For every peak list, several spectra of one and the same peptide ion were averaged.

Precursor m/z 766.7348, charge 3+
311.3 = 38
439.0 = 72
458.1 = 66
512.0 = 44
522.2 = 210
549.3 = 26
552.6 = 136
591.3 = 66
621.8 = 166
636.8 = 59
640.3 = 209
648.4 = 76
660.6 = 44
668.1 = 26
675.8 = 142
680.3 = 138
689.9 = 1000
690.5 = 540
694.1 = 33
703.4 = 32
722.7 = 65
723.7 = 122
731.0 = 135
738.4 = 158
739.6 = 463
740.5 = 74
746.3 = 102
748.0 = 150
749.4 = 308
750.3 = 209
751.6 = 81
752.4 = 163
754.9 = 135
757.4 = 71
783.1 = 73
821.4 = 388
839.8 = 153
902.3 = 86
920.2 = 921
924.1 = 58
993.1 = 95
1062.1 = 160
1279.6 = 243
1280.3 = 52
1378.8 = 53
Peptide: LPDILQEEINNVVAEVDM[Oxidation]LK
Probability correct: 0.90
Mods: oxidation on M18 | Chemical formula: C100H168N24O35S | Monoisotopic mass: 2297.1825 Da | Species: Schizosaccharomyces pombe | Residues the ladder does not order: L1-Q6, E7-N11, D17-K20
Fragment ions: {"y4": 522.2, "y5++": 311.3, "y6": 750.3, "y7": 821.4, "b6": 680.3, "b11": 1279.6, "b11++": 640.3, "b12": 1378.8, "b12++": 689.9, "b13++": 739.6, "b15++": 839.8}

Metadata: Sample organism: Schizosaccharomyces pombe. For these spectra the fragmentation method was CID. MS2 resolution: low (0.5 m/z tolerance).